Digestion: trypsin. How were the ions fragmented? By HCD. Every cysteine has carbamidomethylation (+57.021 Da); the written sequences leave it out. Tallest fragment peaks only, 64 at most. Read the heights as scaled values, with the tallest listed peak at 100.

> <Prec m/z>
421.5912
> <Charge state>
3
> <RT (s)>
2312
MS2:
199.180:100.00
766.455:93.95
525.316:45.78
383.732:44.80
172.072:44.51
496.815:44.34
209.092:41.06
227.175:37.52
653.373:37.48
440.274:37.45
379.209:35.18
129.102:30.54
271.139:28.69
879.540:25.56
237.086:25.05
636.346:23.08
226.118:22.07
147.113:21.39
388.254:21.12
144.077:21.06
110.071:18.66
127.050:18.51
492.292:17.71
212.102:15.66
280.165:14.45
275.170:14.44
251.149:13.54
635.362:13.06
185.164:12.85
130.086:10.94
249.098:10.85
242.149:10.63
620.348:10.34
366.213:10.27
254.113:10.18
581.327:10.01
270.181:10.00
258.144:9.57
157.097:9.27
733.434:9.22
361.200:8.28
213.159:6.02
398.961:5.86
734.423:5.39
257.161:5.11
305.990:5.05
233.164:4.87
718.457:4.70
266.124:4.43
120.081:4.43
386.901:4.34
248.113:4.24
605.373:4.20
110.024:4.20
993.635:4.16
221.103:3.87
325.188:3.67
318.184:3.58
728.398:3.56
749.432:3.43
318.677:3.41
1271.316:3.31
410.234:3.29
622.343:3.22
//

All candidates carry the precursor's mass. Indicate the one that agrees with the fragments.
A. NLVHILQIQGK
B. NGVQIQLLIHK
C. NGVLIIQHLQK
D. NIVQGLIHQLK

Pick C, NGVLIIQHLQK. Looking at matched b and y ions, we get 1 for A, 4 for B, 12 for C and 3 for D.

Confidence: 0.99
Peak identities:
110.07 imm H
129.10 y1-H2O
130.09 y1-NH3
144.08 a2
147.11 y1
157.10 internal GV
172.07 b2
185.16 internal VL-CO
199.18 internal LI-CO
213.16 internal VL
227.18 internal LI
242.15 internal IQ
251.15 internal HL
254.11 b3-NH3
257.16 y2-H2O
258.14 y2-NH3
266.12 internal QH
270.18 internal GVL
271.14 b3
275.17 y2
318.68 y5-NH3^2
366.21 b4-H2O
379.21 internal IQH
383.73 y6^2
388.25 y3
440.27 y7^2
492.29 internal IIQH
496.82 y8^2
525.32 y4
636.35 y5-NH3
653.37 y5
749.43 y6-NH3
766.46 y6
879.54 y7